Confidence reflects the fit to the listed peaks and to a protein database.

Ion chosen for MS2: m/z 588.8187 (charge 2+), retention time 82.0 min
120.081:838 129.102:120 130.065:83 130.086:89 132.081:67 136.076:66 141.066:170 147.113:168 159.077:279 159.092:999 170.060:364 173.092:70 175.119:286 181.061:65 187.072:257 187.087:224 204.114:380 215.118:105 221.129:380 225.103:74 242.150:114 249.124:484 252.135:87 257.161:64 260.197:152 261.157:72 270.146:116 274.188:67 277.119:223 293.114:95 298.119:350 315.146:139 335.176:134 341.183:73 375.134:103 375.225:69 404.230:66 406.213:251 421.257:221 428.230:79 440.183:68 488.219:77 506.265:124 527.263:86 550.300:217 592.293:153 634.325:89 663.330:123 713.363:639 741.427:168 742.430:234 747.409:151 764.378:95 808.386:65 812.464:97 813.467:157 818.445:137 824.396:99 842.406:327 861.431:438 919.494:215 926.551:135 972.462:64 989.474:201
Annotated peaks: 919.494 = y8; 147.113 = y1; 260.197 = y2; 747.409 = y6; 818.445 = y7; 506.265 = y4; 129.102 = y1-H2O; 130.086 = y1-NH3; 634.325 = y5; 341.183 = b4-H2O; 375.225 = y3
Hits:
1. SGITALQMDIK (good)
PTMs: none; Calculated monoisotopic mass: 1175.6220 Da; Error: +0.7 ppm; Share of listed intensity explained: 11%; Cleavages seen: 8 of 10; Organism: Fusobacterium nucleatum; Measured neutral mass: 1175.623 Da
Looks chimeric with: WQPTAWAGMK, charge 2, m/z 588.29; its peaks: 315.146 = b2; 335.176 = y3; 406.213 = y4; 592.293 = y5; 663.330 = y6; 764.378 = y7; 861.431 = y8

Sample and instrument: The sample was sourced from Fusobacterium nucleatum subsp. nucleatum ATCC 23726. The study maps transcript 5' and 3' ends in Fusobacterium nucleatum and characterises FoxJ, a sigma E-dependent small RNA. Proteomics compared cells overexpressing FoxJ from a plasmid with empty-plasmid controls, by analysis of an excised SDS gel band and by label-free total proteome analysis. The sample: strain: ATCC 23726; material: cells; genome: NZ_CP028109.1. Digestion was done with trypsin. Instrument: Orbitrap Fusion; fragmentation: HCD.